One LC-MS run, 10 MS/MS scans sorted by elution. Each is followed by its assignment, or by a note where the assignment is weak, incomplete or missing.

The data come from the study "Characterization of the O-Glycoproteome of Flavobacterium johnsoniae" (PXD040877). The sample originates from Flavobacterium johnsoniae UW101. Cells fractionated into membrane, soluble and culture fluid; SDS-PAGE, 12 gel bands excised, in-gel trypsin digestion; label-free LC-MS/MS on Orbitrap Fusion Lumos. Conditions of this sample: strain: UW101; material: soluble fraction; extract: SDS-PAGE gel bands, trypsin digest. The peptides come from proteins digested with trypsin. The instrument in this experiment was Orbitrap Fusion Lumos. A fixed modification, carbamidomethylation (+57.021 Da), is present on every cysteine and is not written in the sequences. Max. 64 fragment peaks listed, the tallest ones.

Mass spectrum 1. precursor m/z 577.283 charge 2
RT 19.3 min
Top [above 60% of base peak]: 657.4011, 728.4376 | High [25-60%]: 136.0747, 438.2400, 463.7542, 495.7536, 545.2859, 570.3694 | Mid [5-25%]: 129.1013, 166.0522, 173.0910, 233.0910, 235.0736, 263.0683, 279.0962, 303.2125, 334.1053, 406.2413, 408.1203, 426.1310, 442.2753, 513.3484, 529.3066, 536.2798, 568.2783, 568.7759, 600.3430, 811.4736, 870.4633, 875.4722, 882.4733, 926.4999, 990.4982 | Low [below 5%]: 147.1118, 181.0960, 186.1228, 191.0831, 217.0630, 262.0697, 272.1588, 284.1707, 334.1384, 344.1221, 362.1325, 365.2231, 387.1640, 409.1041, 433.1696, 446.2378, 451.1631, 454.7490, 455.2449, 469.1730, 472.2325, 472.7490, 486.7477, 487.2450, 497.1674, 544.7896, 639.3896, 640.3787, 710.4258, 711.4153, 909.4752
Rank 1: YN[Deamidated]M[Oxidation]ASGPIRK [99%]
Theoretical neutral mass: 1152.5597 Da | Organism: Flavobacterium johnsoniae | Measured neutral mass: 1152.551 Da | Order taken from the database: P7-I8
Ion assignments: 728.4376 (y(7)) | 657.4011 (y(6)) | 136.0747 (imm Y) | 545.2859 (p-CH4SO^2) | 570.3694 (y(5)) | 495.7536 (y(9)^2) | 438.2400 (y(8)^2) | 463.7542 (y(9)-CH4SO^2) | 279.0962 (b(2)) | 926.4999 (y(9)-CH4SO) | 426.1310 (b(3)) | 263.0683 (internal N[Deamidated]M[Oxidation]) | 811.4736 (y(8)-CH4SO) | 990.4982 (y(9)) | 406.2413 (y(8)-CH4SO^2) | 513.3484 (y(4)) | 875.4722 (y(8)) | 334.1053 (internal N[Deamidated]M[Oxidation]A) | 235.0736 (internal N[Deamidated]M[Oxidation]-CO) | 303.2125 (y(2)) | 129.1013 (y(1)-H2O) | 408.1203 (b(3)-H2O) | 568.7759 (p-NH3^2) | 568.2783 (p-H2O^2) | 710.4258 (y(7)-H2O) | 711.4153 (y(7)-NH3) | 147.1118 (y(1)) | 409.1041 (b(3)-NH3) | 262.0697 (b(2)-NH3) | 487.2450 (y(9)-NH3^2) | 639.3896 (y(6)-H2O) | 486.7477 (y(9)-H2O^2) | 640.3787 (y(6)-NH3) | 362.1325 (b(3)-CH4SO) | 469.1730 (a(4)) | 433.1696 (b(4)-CH4SO) | 497.1674 (b(4))

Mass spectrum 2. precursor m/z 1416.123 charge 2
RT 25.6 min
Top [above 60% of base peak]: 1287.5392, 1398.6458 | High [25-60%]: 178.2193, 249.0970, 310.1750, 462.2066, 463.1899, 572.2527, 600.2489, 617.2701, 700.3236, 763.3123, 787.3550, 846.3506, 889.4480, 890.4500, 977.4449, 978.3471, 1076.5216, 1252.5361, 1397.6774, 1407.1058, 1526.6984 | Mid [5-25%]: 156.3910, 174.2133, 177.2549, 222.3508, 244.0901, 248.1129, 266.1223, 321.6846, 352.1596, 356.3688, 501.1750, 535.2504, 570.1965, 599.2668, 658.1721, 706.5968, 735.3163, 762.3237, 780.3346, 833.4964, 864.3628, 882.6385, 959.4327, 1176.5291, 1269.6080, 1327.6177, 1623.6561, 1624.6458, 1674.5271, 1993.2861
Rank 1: QHVDHYTLVN[Deamidated]HAQPNCESFQDYK [50%] / QHVDHYTLVNHAQPNCESFQDYK with an M+1 precursor [25%] / QHVDHYTLVNHAQ[Deamidated]PNCESFQDYK [15%]
Organism: Flavobacterium johnsoniae | Measured neutral mass: 2830.231 Da
Ion assignments for the leading candidate: 1398.6458 (b(12)-H2O) | 1287.5392 (y(10)) | 1526.6984 (b(13)-H2O) | 462.2066 (b(4)-H2O) | 600.2489 (b(5)-NH3) | 249.0970 (b(2)-NH3) | 763.3123 (b(6)-NH3) | 463.1899 (b(4)-NH3) | 787.3550 (y(6)) | 1076.5216 (b(9)-NH3) | 1252.5361 (b(21)-H2O^2) | 977.4449 (b(8)-NH3) | 700.3236 (y(5)) | 310.1750 (y(2)) | 1407.1058 (p-H2O^2) | 617.2701 (b(5)) | 735.3163 (y(12)-NH3^2) | 501.1750 (internal PNCE) | 535.2504 (y(4)-H2O) | 1624.6458 (y(13) iso1) | 1327.6177 (b(11)-H2O) | 780.3346 (b(6)) | 864.3628 (b(7)-NH3) | 248.1129 (b(2)-H2O) | 1623.6561 (y(13)) | 599.2668 (b(5)-H2O) | 352.1596 (internal HVD) | 1176.5291 (y(19)^2) | 762.3237 (b(6)-H2O) | 266.1223 (b(2)) | 244.0901 (internal QD)

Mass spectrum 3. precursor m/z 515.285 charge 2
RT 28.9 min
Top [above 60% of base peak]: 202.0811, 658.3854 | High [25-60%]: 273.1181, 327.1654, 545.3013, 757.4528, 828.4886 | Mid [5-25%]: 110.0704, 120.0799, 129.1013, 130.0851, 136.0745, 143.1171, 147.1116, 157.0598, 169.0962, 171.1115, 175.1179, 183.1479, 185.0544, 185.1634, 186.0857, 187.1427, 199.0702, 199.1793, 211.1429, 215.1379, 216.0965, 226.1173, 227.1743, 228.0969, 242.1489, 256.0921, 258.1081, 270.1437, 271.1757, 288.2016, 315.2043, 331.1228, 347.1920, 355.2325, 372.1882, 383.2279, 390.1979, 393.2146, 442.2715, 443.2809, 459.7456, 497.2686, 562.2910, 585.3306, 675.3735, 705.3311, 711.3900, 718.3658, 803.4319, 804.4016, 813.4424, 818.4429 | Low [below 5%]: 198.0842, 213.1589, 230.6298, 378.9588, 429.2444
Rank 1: SNAVINE[Methyl]IR [90%]
Theoretical neutral mass: 1028.5615 Da | Organism: Flavobacterium johnsoniae | Measured neutral mass: 1028.555 Da | Order taken from the database: S1-N2, N6-E7
Ion assignments: 658.3854 (y(5)) | 202.0811 (b(2)) | 273.1181 (b(3)) | 828.4886 (y(7)) | 757.4528 (y(6)) | 545.3013 (y(4)) | 175.1179 (y(1)) | 185.0544 (b(2)-NH3) | 171.1115 (internal AV) | 271.1757 (y(2)-NH3) | 288.2016 (y(2)) | 256.0921 (b(3)-NH3) | 372.1882 (b(4)) | 185.1634 (internal VI-CO) | 143.1171 (internal AV-CO) | 258.1081 (internal NE[Methyl]) | 186.0857 (internal NA) | 213.1589 (internal VI)

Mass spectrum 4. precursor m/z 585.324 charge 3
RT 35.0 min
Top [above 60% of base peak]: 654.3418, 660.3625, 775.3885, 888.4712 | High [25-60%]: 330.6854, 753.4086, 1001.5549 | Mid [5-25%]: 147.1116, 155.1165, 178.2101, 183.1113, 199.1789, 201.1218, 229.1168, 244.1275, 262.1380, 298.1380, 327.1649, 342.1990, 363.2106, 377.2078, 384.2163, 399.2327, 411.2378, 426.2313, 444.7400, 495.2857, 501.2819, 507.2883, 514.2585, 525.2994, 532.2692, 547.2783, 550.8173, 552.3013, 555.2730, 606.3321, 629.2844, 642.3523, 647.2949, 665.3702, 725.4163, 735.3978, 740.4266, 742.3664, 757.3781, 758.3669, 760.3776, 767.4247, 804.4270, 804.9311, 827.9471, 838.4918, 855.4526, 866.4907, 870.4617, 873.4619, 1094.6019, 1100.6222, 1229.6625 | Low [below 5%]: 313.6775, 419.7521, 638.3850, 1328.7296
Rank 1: [Delta:H(2)C(2)]-VGDKVEVLIDIREDK [65%]
Measured neutral mass: 1752.950 Da
Ion assignments: 775.3885 (y(6)) | 660.3625 (y(5)) | 888.4712 (y(7)) | 654.3418 (b(6)) | 753.4086 (b(7)) | 330.6854 (y(5)^2) | 1001.5549 (y(8)) | 866.4907 (b(8)) | 525.2994 (b(5)) | 514.2585 (internal DIRE) | 426.2313 (b(4)) | 1100.6222 (y(9)) | 757.3781 (y(6)-H2O) | 229.1168 (internal VE) | 262.1380 (y(2)) | 547.2783 (y(4)) | 444.7400 (y(7)^2) | 147.1116 (y(1)) | 501.2819 (y(8)^2) | 507.2883 (b(5)-H2O) | 377.2078 (b(7)^2) | 183.1113 (b(2)) | 870.4617 (y(7)-H2O) | 155.1165 (a(2)) | 201.1218 (internal VE-CO) | 758.3669 (y(6)-NH3) | 244.1275 (y(2)-H2O) | 298.1380 (b(3)) | 550.8173 (y(9)^2) | 642.3523 (y(5)-H2O) | 1229.6625 (y(10)) | 804.9311 (b(14)^2 iso1) | 735.3978 (b(7)-H2O) | 606.3321 (y(10)-H2O^2) | 1094.6019 (b(10)) | 804.4270 (b(14)^2) | 725.4163 (a(7)) | 399.2327 (internal IRE) | 342.1990 (internal EVL) | 838.4918 (a(8)) | 1328.7296 (y(11))

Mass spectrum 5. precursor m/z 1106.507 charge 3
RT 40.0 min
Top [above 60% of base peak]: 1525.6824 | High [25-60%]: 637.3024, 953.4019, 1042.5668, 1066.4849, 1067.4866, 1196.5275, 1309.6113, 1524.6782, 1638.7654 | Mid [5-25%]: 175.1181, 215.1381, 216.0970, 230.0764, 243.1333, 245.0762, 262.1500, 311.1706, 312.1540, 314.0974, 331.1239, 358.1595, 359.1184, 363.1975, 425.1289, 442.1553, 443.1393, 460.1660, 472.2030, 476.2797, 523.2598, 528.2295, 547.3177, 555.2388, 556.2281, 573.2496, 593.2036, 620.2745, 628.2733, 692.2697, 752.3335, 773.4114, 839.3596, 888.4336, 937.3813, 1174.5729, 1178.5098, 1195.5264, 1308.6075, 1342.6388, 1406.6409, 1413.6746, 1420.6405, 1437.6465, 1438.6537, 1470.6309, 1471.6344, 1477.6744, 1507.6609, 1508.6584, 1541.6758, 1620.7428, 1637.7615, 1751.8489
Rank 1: LGM[Oxidation]CDVIVSGGSEAAVTIAGMGGFSSM[Dioxidation]HALSTR [20%] / LGM[Oxidation]CDVIVSGGSEAAVTIAGM[Dioxidation]GGFSSMHALSTR [15%]
Measured neutral mass: 3316.499 Da
Ion assignments for the leading candidate: 460.1660 (b(4)-H2O) | 175.1181 (y(1)) | 628.2733 (b(6)-CH4SO) | 692.2697 (b(6)) | 547.3177 (y(5)) | 1541.6758 (y(15)) | 1471.6344 (y(14) iso1) | 363.1975 (y(3)) | 1470.6309 (y(14)) | 476.2797 (y(4)) | 593.2036 (b(5))

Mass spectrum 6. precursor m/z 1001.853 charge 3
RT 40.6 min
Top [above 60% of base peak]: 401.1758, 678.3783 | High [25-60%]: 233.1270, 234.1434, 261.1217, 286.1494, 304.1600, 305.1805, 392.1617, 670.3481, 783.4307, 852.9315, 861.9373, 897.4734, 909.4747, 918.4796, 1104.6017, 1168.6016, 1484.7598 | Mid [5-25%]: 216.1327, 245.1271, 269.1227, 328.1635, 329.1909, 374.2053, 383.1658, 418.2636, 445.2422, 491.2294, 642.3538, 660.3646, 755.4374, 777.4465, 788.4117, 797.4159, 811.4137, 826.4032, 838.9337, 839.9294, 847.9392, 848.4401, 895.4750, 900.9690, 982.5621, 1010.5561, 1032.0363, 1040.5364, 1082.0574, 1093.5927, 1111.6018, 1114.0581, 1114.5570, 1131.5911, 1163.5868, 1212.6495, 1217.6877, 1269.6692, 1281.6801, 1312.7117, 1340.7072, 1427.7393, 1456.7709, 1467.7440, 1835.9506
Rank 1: ERN[Deamidated]GLVINITTGASGHTLPFM[Oxidation]VPYIASK [90%]
Theoretical neutral mass: 3002.5535 Da | Organism: Flavobacterium johnsoniae | Measured neutral mass: 3002.537 Da | Order taken from the database: E1-R2, G4-V6, P19-F20, P23-Y24, S27-K28
Ion assignments: 678.3783 (y(6)) | 401.1758 (b(3)) | 1484.7598 (b(15)) | 1104.6017 (y(10)-CH4SO) | 897.4734 (b(8)) | 852.9315 (b(17)-H2O^2) | 305.1805 (y(3)) | 261.1217 (internal PY) | 392.1617 (internal PFM[Oxidation]) | 234.1434 (y(2)) | 1168.6016 (y(10)) | 909.4747 (b(18)-H2O^2) | 233.1270 (internal PY-CO) | 918.4796 (b(18)^2) | 861.9373 (b(17)^2) | 670.3481 (b(6)) | 286.1494 (b(2)) | 783.4307 (b(7)) | 374.2053 (internal PYI) | 811.4137 (b(16)^2) | 491.2294 (internal PFM[Oxidation]V) | 1010.5561 (b(9)) | 982.5621 (a(9)) | 1114.5570 (b(21)^2 iso1) | 418.2636 (y(4)) | 445.2422 (internal PYIA) | 269.1227 (b(2)-NH3) | 1340.7072 (b(13)) | 1040.5364 (b(20)^2) | 1456.7709 (a(15)) | 1427.7393 (b(14)) | 1111.6018 (b(10)) | 1163.5868 (b(22)^2) | 1114.0581 (b(21)^2) | 1312.7117 (a(13)) | 1212.6495 (b(11)) | 642.3538 (a(6)) | 1835.9506 (b(18)) | 1269.6692 (b(12)) | 777.4465 (y(7)) | 755.4374 (a(7)) | 1217.6877 (y(11)-CH4SO) | 1467.7440 (b(15)-NH3) | 216.1327 (y(2)-H2O) | 660.3646 (y(6)-H2O) | 245.1271 (internal PF) | 383.1658 (b(3)-H2O) | 1093.5927 (b(10)-H2O) | 1281.6801 (y(11))

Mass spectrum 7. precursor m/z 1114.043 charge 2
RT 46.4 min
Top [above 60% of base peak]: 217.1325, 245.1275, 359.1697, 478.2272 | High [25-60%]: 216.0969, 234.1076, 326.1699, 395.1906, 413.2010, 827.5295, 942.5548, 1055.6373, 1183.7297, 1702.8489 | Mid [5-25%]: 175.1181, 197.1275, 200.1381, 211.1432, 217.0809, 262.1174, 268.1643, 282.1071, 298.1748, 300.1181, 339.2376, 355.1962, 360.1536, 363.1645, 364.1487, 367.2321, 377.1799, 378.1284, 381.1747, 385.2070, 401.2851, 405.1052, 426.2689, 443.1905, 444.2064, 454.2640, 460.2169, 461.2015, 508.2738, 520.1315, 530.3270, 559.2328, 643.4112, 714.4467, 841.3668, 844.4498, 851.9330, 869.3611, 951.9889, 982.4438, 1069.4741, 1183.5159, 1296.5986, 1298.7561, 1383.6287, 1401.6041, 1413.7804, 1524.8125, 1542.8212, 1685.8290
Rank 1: AKEDDFYLSNISPLGVPFNT [99%]
Theoretical neutral mass: 2226.0845 Da | Organism: Flavobacterium johnsoniae | Measured neutral mass: 2226.071 Da | Order taken from the database: A1-K2, E3-D4, F6-Y7, P13-V16, N19-T20
Ion assignments: 478.2272 (y(4)) | 359.1697 (internal PFN) | 234.1076 (y(2)) | 216.0969 (y(2)-H2O) | 217.0809 (y(2)-NH3) | 460.2169 (y(4)-H2O) | 461.2015 (y(4)-NH3) | 869.3611 (b(7)) | 268.1643 (internal PLG) | 363.1645 (y(3)-H2O) | 982.4438 (b(8)) | 381.1747 (y(3)) | 1183.5159 (b(10)) | 1069.4741 (b(9)) | 367.2321 (internal PLGV) | 1296.5986 (b(11)) | 355.1962 (internal SPLG) | 559.2328 (b(5)) | 364.1487 (y(3)-NH3) | 444.2064 (b(4)) | 1383.6287 (b(12)) | 378.1284 (internal DDF) | 200.1381 (b(2)) | 844.4498 (y(8)) | 841.3668 (a(7)) | 298.1748 (internal ISP)

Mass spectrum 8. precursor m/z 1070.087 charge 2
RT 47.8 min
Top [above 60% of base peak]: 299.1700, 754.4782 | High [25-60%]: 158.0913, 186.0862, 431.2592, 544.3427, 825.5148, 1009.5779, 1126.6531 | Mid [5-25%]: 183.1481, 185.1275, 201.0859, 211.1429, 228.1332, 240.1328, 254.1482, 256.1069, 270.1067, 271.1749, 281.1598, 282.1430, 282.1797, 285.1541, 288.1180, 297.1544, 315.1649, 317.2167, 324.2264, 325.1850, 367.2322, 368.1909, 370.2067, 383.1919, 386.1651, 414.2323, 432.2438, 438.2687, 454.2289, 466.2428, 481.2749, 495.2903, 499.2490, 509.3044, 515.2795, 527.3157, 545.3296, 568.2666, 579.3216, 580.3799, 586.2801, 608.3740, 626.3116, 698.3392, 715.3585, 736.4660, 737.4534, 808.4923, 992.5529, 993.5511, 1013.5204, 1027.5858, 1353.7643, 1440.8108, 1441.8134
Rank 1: NAIAESLSNLVW[Oxidation]APIINGLK [90%]
Theoretical neutral mass: 2138.1736 Da | Organism: Flavobacterium johnsoniae | Measured neutral mass: 2138.159 Da | Order taken from the database: N1-A2, S8-L10, P14-I15, G18-K20
Ion assignments: 754.4782 (y(7)) | 299.1700 (b(3)) | 825.5148 (y(8)) | 186.0862 (b(2)) | 544.3427 (y(5)) | 431.2592 (y(4)) | 158.0913 (a(2)) | 1126.6531 (y(10)) | 737.4534 (y(7)-NH3) | 317.2167 (y(3)) | 1027.5858 (y(9)) | 370.2067 (b(4)) | 414.2323 (y(4)-NH3) | 495.2903 (internal PIING) | 315.1649 (internal LSN) | 211.1429 (internal PI) | 282.1430 (b(3)-NH3) | 1441.8134 (y(13) iso1) | 183.1481 (internal PI-CO) | 285.1541 (internal ING) | 1440.8108 (y(13)) | 438.2687 (internal PIIN) | 281.1598 (b(3)-H2O) | 324.2264 (internal PII) | 1013.5204 (b(10)) | 270.1067 (internal AES-H2O) | 282.1797 (internal API) | 201.0859 (internal AE) | 527.3157 (y(5)-NH3) | 271.1749 (a(3)) | 288.1180 (internal AES) | 228.1332 (internal NL) | 808.4923 (y(8)-NH3) | 297.1544 (internal LSN-H2O) | 185.1275 (internal AI) | 608.3740 (internal PIINGL) | 568.2666 (b(6)-H2O) | 586.2801 (b(6)) | 499.2490 (b(5))

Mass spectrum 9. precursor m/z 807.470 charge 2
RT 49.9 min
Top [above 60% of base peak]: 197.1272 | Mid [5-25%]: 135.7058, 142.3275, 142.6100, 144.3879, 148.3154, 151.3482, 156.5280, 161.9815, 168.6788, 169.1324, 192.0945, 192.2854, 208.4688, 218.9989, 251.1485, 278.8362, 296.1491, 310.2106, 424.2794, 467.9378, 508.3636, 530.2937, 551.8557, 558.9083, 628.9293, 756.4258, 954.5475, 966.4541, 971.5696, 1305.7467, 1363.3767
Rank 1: [Delta:H(2)C(2)]-IGIYGIQSLFHLVK [40%]
Measured neutral mass: 1612.925 Da
Ion assignments: 197.1272 (b(2)) | 310.2106 (b(3)) | 169.1324 (a(2)) | 530.2937 (b(5)) | 251.1485 (internal HL) | 971.5696 (b(9)) | 954.5475 (b(9)-NH3)

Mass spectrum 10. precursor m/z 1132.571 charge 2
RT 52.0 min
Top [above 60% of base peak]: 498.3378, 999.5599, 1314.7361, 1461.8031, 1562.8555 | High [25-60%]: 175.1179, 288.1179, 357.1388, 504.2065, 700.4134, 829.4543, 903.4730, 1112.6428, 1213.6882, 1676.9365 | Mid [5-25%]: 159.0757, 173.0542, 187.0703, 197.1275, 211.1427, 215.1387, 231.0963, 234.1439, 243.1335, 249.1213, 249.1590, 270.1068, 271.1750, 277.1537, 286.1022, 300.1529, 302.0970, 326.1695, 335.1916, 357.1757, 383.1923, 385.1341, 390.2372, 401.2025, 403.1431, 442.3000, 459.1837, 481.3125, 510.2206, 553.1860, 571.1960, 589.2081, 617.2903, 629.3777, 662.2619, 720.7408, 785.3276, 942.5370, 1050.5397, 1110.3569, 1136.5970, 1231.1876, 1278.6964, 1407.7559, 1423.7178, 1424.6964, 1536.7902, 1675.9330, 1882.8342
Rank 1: N[Deamidated]GETGELTFTTLGIEAMPLLR [98%]
Theoretical neutral mass: 2263.1406 Da | Organism: Flavobacterium johnsoniae | Measured neutral mass: 2263.127 Da | Order taken from the database: N1-G2, G5-E6, P18-L20
Ion assignments: 999.5599 (y(9)) | 1314.7361 (y(12)) | 498.3378 (y(4)) | 1461.8031 (y(13)) | 1562.8555 (y(14)) | 829.4543 (y(7)) | 1213.6882 (y(11)) | 1112.6428 (y(10)) | 700.4134 (y(6)) | 175.1179 (y(1)) | 288.1179 (internal GET) | 1676.9365 (y(15) iso1) | 1675.9330 (y(15)) | 942.5370 (y(8)) | 629.3777 (y(5)) | 571.1960 (b(6)-H2O) | 302.0970 (b(3)) | 481.3125 (y(4)-NH3) | 187.0703 (internal GE) | 197.1275 (internal LT-H2O) | 589.2081 (b(6)) | 401.2025 (internal TGEL) | 785.3276 (b(8)-H2O) | 403.1431 (b(4)) | 300.1529 (internal GEL) | 159.0757 (internal TG) | 243.1335 (internal EL) | 211.1427 (internal PL) | 173.0542 (b(2)) | 270.1068 (internal GET-H2O) | 215.1387 (internal LT) | 271.1750 (y(2)-NH3) | 231.0963 (internal ET) | 249.1213 (internal TF) | 385.1341 (b(4)-H2O)